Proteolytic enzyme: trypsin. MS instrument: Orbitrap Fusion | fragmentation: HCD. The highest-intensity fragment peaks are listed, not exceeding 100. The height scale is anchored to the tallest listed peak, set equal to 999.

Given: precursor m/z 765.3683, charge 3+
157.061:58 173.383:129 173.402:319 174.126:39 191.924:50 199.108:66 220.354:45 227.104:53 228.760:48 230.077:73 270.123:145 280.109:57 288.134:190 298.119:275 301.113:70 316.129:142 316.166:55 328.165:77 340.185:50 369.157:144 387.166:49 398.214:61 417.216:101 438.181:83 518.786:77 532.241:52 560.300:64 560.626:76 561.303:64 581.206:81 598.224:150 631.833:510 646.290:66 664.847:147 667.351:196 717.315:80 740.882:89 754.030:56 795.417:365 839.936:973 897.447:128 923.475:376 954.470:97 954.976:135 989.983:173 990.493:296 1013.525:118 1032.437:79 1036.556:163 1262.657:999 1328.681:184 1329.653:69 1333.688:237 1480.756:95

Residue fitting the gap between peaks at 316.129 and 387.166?
The step is 71.037; alanine (A) has residue mass 71.037 and matches it.

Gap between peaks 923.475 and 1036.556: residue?
Measured gap 113.081 versus residue mass 113.084: a match to leucine or isoleucine (L/I).

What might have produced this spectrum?
EWANDPTFAPELGAPHWVEK (0.99)

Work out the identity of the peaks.
561.303 [y4]; 795.417 [y6]; 398.214 [y6(2+)]; 923.475 [y8]; 1036.556 [y9]; 518.786 [y9(2+)]; 1262.657 [y11]; 631.833 [y11(2+)]; 1333.688 [y12]; 667.351 [y12(2+)]; 1480.756 [y13]; 740.882 [y13(2+)]; 839.936 [y15(2+)]; 897.447 [y16(2+)]; 954.470 [y17(2+)]; 989.983 [y18(2+)]; 316.129 [b2]; 387.166 [b3]; 1032.437 [b9]; 298.119 [b2-H2O]; 369.157 [b3-H2O]; 598.224 [b5-H2O]; 288.134 [a2]; 199.108 [internal-PT]; 227.104 [internal-PE]; 230.077 [internal-ND]; 301.113 [internal-AND]; 316.166 [internal-FAP]; 340.185 [internal-PEL]; 417.216 [internal-PTFA]; 954.976 [y17(2+) 13C]; 990.493 [y18(2+) 13C]

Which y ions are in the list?
y4, y6, y8, y9, y11, y12, y13, y15, y16, y17 and y18.

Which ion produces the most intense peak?
m/z 1262.657, ion y11, the last 11 residues (PELGAPHWVEK), charge 1+.

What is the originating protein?
Mycothiol S-conjugate amidase (mca1, A0A0D8FYB5), residues 155 to 174.

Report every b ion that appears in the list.
b2, b3 and b9.